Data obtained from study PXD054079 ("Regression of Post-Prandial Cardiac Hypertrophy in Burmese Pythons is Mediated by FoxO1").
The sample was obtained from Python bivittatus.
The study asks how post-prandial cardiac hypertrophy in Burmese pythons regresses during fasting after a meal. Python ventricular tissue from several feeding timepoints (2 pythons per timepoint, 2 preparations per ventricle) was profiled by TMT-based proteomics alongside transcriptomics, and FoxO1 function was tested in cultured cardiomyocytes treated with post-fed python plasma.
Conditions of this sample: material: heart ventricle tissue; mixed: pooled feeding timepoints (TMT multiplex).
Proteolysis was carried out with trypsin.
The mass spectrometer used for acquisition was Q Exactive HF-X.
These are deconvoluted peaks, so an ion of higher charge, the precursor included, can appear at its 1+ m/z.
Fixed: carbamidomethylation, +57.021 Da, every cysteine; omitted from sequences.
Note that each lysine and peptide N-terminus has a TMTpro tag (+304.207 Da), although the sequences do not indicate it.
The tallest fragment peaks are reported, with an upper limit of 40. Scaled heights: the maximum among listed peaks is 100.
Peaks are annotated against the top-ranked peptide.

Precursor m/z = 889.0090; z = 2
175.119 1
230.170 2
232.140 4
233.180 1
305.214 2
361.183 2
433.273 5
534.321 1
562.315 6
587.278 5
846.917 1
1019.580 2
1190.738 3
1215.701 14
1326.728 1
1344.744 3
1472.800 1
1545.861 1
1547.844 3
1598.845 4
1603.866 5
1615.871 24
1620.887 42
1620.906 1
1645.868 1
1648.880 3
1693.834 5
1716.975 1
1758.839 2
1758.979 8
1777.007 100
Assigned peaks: 175.119 [y1]; 232.140 [y2]; 361.183 [y3]; 587.278 [y5]; 1019.580 [y6]; 1215.701 [y8]; 1344.744 [y9]; 433.273 [b1]; 562.315 [b2]; 1190.738 [b5]; 1326.728 [y9-18]; 534.321 [a2]; 1777.007 [p]; 305.214 [intact tag]
Call: QEPVKPEEGR
ID confidence: confident, 99%
Other contenders: none
Formula: C65[13C]14H131N17[15N]4O24
Bond coverage: 7 of 9